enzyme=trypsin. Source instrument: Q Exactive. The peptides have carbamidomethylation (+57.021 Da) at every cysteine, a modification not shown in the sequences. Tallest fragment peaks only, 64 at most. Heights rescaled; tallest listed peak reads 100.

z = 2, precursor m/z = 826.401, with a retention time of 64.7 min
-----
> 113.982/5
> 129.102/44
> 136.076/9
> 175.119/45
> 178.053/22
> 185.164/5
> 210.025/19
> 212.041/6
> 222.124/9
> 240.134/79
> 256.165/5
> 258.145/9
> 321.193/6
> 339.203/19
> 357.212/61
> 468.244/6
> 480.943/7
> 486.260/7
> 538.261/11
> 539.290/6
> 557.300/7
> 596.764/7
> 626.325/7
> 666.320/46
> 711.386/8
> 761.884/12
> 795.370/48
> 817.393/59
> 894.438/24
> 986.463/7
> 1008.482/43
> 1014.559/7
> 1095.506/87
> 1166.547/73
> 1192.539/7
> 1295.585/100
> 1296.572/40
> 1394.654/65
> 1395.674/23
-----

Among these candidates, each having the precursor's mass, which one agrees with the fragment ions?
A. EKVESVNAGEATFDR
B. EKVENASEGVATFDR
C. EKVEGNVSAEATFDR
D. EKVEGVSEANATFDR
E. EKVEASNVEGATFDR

E, peptide EKVEASNVEGATFDR.

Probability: 99%
Fragment assignments: [(1295.585, "y12"), (1095.506, "y10"), (240.134, "b2-H2O"), (1166.547, "y11"), (1394.654, "y13"), (357.212, "b3"), (817.393, "prec-H2O++"), (795.370, "y7"), (666.320, "y6"), (175.119, "y1"), (1008.482, "y9"), (894.438, "y8"), (339.203, "b3-H2O"), (761.884, "y14++"), (538.261, "y4"), (258.145, "b2"), (986.463, "b9"), (626.325, "b6-H2O"), (557.300, "b5"), (486.260, "b4"), (539.290, "b5-H2O"), (468.244, "b4-H2O")]